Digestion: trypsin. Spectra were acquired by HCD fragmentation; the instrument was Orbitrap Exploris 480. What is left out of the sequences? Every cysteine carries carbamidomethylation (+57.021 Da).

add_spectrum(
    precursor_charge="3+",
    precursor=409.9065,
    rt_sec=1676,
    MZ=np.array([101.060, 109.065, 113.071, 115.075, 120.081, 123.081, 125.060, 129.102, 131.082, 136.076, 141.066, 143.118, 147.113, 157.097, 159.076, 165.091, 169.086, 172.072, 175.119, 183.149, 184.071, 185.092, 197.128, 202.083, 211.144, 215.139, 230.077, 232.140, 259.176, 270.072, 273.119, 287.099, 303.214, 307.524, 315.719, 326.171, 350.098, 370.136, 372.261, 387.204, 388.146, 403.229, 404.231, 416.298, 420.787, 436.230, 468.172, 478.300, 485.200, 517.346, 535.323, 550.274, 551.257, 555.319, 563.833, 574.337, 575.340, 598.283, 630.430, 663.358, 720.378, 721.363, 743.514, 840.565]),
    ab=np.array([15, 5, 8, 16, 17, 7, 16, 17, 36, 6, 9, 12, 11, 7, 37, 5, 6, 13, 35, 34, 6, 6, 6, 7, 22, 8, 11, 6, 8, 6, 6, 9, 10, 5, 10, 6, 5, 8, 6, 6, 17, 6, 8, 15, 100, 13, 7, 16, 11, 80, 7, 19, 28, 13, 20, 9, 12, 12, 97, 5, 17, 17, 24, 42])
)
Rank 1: TGNDPIITLKR (high)
Modified residues: none | Molecular formula: C53H94N16O17 | Share of listed intensity explained: 70% | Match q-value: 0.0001 | Protein match: Small ribosomal subunit protein uS7 (rpsG, A0A2A2UIW7) | Protein positions: 54-64 | Observed mass: 1226.698 Da
Ions assigned: 175.119: y1, 303.214: y2, 416.298: y3, 517.346: y4, 259.176: y4++, 630.430: y5, 315.719: y5++, 743.514: y6, 372.261: y6++, 840.565: y7, 420.787: y7++, 478.300: y8++, 535.323: y9++, 563.833: y10++, 159.076: b2, 273.119: b3, 388.146: b4, 485.200: b5, 598.283: b6, 555.319: y10-NH3++, 141.066: b2-H2O, 370.136: b4-H2O, 468.172: b5-NH3, 131.082: a2, 404.231: precursor-NH3+++, 172.072: internal GN, 183.149: internal PI-CO, 197.128: internal IT-H2O, 202.083: internal ND-CO, 211.144: internal PI, 215.139: internal IT, 230.077: internal ND, 287.099: internal GND, 326.171: internal DPI